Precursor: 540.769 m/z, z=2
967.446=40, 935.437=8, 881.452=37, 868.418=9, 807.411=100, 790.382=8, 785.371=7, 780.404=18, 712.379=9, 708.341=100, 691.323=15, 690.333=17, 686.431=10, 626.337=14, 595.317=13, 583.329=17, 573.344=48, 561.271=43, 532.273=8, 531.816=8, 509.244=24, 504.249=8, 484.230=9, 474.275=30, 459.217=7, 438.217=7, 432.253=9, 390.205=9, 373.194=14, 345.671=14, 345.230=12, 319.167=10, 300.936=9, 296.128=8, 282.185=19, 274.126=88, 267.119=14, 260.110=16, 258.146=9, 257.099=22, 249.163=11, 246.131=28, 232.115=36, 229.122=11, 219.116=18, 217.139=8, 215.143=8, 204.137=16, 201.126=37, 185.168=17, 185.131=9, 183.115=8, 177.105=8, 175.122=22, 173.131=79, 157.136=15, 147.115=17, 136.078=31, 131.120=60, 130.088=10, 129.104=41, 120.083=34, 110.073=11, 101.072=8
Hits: {"IC(+57.02)VFGNNEK": "99%"}
Elemental formula: C46H73N13O15S; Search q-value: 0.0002
Peak assignments:
120.08 imm F
129.10 y(1)-H2O
130.09 y(1)-NH3
147.12 y(1)
246.13 a(2)
258.15 y(2)-H2O
274.13 b(2)
345.67 y(6)-H2O++
373.19 b(3)
390.21 y(3)
484.23 y(8)++
504.25 y(4)
561.27 y(5)
690.33 y(6)-H2O
708.34 y(6)
790.38 y(7)-NH3
807.41 y(7)
967.45 y(8)

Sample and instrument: Sample conditions: material: bacterial cells; medium: meat simulation medium; time: exponential growth phase. Proteins were digested with trypsin. These are HCD spectra acquired on Q Exactive HF-X.